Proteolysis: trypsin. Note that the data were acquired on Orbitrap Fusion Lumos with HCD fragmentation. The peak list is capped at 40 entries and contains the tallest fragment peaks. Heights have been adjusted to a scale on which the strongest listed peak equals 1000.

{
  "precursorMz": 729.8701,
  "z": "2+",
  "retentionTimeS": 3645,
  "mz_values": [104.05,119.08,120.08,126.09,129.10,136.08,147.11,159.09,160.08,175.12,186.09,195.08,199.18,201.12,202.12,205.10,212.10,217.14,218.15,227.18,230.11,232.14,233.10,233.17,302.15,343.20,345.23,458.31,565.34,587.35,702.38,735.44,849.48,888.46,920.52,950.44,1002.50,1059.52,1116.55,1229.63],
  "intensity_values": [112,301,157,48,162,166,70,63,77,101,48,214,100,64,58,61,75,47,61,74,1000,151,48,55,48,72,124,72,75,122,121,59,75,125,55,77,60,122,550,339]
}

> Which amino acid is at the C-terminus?
R = arginine.

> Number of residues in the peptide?
Residue count: 13.

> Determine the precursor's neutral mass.
Using (m/z − 1.00728) × 2, the mass is 1457.726 Da.

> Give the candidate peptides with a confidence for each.
TQIGGNWDEILGR
Certainty: 0.99

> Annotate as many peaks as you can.
230.11 [b2] | 1116.55 [y10] | 1229.63 [y11] | 232.14 [y2] | 888.46 [y7] | 345.23 [y3] | 1059.52 [y9] | 587.35 [y5] | 702.38 [y6] | 175.12 [y1] | 199.18 [internal IL-CO] | 212.10 [b2-H2O] | 227.18 [internal IL] | 458.31 [y4] | 343.20 [b3] | 159.09 [W immonium] | 1002.50 [y8] | 202.12 [a2]

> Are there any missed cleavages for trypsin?
No missed cleavages.

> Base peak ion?
The peak at m/z 230.11 belongs to b2, i.e. the first 2 residues (TQ), charge 1+.